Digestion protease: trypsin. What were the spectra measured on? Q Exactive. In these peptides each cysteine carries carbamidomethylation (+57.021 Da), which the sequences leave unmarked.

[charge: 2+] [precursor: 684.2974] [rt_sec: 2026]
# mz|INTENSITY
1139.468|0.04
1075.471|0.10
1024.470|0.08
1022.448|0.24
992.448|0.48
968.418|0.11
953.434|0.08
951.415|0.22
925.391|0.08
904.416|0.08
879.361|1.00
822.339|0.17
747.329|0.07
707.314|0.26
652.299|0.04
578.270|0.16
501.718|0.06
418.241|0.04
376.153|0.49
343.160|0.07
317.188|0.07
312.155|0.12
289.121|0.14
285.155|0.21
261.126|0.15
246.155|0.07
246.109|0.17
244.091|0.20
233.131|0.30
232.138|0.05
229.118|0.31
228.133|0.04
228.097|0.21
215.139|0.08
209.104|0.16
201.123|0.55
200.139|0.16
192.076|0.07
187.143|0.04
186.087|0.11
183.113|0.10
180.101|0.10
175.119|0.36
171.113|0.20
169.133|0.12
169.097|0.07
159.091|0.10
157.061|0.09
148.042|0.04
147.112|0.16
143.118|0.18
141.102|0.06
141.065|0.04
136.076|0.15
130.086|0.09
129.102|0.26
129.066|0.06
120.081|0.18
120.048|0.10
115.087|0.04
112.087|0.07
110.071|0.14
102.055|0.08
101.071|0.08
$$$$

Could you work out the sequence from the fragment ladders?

The precursor appears at m/z 684.2974 with charge 2+; its neutral mass is 1366.580 Da.

y series, reading in from the C-terminus, initial value water plus a proton (19.018):
y1 175.119: +156.101 = R
y2 246.155: +71.036 = A
y4 418.241: +172.086 = a gap (could be A + T, in either order)
y5 578.270: +160.029 = C(+57.02)
y6 707.314: +129.044 = E
y7 822.339: +115.025 = D
y8 879.361: +57.022 = G
y9 992.448: +113.087 = L/I
MH+ - last y ion: 375.14 = an open gap

b series from the N-terminal end, starting value H+ (1.007):
b2 229.118: +228.111 = a gap (could be D + L/I, or E + V, or M + P, in either order)
b3 376.153: +147.035 = M(+15.99)

That gives <gap 228.111>M[Oxidation]LGDEC<gap 172.086>AR; these steps do not settle the rest. I and L are not distinguished.

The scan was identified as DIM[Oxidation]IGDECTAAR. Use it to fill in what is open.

The gap of 228.111 is DI, calculated 228.111.
The gap of 172.086 is TA, calculated 172.085.
The whole peptide comes to 1366.586 Da, against 1366.580 measured.

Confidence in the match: very high, 99%
Marked peaks:
102.055	imm. E
112.087	imm. R-NH3
143.118	IG-CO internal
171.113	IG internal
175.119	y1
201.123	a2
229.118	b2
233.131	IM[Oxidation]-CO internal
246.155	y2
261.126	IM[Oxidation] internal
312.155	b3-CH4SO
376.153	b3
418.241	y4
578.270	y5
652.299	precursor-CH4SO++
707.314	y6
822.339	y7
879.361	y8
992.448	y9